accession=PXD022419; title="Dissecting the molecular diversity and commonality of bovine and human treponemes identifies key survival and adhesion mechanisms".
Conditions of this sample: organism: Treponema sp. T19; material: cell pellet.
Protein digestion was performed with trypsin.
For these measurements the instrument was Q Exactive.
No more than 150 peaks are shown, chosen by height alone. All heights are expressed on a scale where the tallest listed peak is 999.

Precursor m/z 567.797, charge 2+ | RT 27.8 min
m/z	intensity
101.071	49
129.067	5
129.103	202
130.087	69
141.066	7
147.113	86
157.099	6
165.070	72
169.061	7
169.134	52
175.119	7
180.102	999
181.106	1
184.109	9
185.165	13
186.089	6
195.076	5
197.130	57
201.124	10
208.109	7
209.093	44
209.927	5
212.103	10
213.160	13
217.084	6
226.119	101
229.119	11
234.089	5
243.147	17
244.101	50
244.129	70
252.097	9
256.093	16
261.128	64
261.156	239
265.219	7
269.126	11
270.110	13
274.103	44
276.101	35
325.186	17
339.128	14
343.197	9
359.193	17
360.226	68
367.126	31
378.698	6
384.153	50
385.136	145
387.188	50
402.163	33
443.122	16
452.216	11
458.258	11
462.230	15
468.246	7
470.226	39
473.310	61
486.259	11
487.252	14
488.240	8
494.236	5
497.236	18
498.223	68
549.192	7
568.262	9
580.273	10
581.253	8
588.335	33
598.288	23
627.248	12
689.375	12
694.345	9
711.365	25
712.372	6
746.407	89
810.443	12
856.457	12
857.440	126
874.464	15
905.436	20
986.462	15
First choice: LM[+15.9949]QGTDLVNK
ID confidence: confident, 99%
Modifications: oxidation on M2
Calculated monoisotopic mass: 1133.5751 Da
Backbone bonds with an ion: 7 of 9
Neutral mass: 1133.579 Da
Peaks accounted for: 261.16 y2, 129.10 y1-H2O, 857.44 y8-NH3, 746.41 y7, 147.11 y1, 244.13 y2-NH3, 130.09 y1-NH3, 360.23 y3, 261.13 b2, 473.31 y4, 197.13 b2-CH4SO, 387.19 internal GTDL, 101.07 imm. Q, 274.10 internal GTD, 588.34 y5, 402.16 internal QGTD, 711.37 b7-CH4SO, 598.29 b6-CH4SO, 325.19 b3-CH4SO, 243.15 y2-H2O, 256.09 internal GTD-H2O, 874.46 y8, 856.46 y8-H2O, 343.20 y3-NH3, 712.37 b7-CH4SO+i